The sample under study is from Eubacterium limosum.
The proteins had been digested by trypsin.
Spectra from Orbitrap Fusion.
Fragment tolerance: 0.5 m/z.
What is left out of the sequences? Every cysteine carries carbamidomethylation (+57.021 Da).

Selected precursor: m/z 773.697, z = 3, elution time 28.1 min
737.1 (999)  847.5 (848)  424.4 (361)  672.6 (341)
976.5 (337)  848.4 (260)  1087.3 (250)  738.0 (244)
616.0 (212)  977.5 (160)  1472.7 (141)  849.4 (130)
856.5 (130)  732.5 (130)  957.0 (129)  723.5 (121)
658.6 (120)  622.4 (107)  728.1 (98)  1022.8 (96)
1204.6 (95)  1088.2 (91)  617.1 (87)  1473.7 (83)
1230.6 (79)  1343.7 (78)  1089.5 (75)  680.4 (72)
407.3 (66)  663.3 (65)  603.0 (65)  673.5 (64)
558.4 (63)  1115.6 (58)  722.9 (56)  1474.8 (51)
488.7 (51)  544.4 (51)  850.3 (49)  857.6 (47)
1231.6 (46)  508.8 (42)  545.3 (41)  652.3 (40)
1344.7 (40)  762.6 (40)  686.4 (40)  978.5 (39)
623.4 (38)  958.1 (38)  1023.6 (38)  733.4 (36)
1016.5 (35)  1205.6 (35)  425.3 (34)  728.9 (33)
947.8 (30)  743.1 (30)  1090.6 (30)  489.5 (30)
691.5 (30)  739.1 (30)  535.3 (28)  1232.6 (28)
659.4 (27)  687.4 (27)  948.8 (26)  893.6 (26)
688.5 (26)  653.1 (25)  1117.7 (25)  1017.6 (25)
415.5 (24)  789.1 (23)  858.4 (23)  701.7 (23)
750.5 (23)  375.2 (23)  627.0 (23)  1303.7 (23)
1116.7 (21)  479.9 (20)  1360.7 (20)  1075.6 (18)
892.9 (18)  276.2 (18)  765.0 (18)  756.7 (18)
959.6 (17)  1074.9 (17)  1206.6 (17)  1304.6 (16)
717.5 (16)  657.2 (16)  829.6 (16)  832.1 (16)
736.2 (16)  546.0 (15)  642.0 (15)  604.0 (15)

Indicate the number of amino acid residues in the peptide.
The peptide is 21 residues long.

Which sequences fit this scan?
- AVASHGYGICVDIEPQSQMEK	99%

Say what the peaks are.
737.1 [b14++], 847.5 [y7+], 424.4 [y7++], 672.6 [b13++], 976.5 [y8+], 848.4 [y7+ isotope], 1087.3 [b20++], 616.0 [b12++], 977.5 [y8+ isotope], 1472.7 [b14+], 856.5 [b9+], 732.5 [y12++], 957.0 [b18++], 723.5 [y12-H2O++], 622.4 [y5+], 728.1 [b14-H2O++], 1022.8 [b19++], 1204.6 [y10+], 1473.7 [b14+ isotope], 1230.6 [b12+], 1343.7 [b13+], 1089.5 [y9+], 407.3 [y3+], 603.0 [y10++], 558.4 [b11++], 1115.6 [b11+], 857.6 [b9+ isotope], 1231.6 [b12+ isotope], 508.8 [b10++], 652.3 [y11++], 1344.7 [b13+ isotope], 686.4 [b7+], 623.4 [y5+ isotope], 1016.5 [b10+], 1205.6 [y10+ isotope], 1090.6 [y9+ isotope], 535.3 [y4+], 1017.6 [b10+ isotope], 789.1 [y13++], 750.5 [y6+], 1303.7 [y11+], 1116.7 [b11+ isotope], 276.2 [y2+], 1304.6 [y11+ isotope]